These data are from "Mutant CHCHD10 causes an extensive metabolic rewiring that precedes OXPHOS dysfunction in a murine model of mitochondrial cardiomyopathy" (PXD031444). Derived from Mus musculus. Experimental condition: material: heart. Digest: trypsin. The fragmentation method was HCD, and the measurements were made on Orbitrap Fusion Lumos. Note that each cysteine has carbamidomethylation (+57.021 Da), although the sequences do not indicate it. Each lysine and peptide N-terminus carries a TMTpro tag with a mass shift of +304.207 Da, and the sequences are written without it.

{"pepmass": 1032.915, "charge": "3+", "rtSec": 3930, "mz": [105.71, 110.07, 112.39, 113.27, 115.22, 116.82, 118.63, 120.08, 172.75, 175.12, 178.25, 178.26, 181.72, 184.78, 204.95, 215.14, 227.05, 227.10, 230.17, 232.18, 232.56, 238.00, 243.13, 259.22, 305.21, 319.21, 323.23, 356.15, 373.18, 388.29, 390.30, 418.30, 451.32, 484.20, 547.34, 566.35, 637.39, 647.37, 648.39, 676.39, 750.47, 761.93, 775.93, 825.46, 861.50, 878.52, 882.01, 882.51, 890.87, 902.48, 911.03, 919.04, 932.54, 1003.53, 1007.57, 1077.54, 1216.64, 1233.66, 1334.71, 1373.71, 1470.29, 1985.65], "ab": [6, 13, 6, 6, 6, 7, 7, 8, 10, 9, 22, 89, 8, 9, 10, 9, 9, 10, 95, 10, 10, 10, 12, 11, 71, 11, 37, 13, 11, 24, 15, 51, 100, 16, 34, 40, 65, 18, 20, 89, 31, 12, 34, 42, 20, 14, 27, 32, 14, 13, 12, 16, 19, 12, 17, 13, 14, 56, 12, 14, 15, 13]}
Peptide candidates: {"LEEPEESKVLTPEEQLADK": "firm"}
Mods: only the fixed ones | Formula: C118[13C]21H229N25[15N]6O46 | Explained intensity: 59% | Backbone bonds with an ion: 14 of 18 | Neutral mass: 3095.723 Da
Fragment ions:
internal LT: 215.14
internal EP: 227.10
tag ion: 305.21
internal EEP: 356.15
a1+: 390.30
b1+: 418.30
y1+: 451.32
internal PEEQ: 484.20
b2+: 547.34
y2+: 566.35
y3+: 637.39
a3+: 648.39
b3+: 676.39
y4+: 750.47
b8++: 775.93
b9++: 825.46
y5-NH3+: 861.50
y5+: 878.52
b10++: 882.01
b10++ 13C: 882.51
b5+: 902.48
b11++: 932.54
y6+: 1007.57
y8-NH3+: 1216.64
y8+: 1233.66
y9+: 1334.71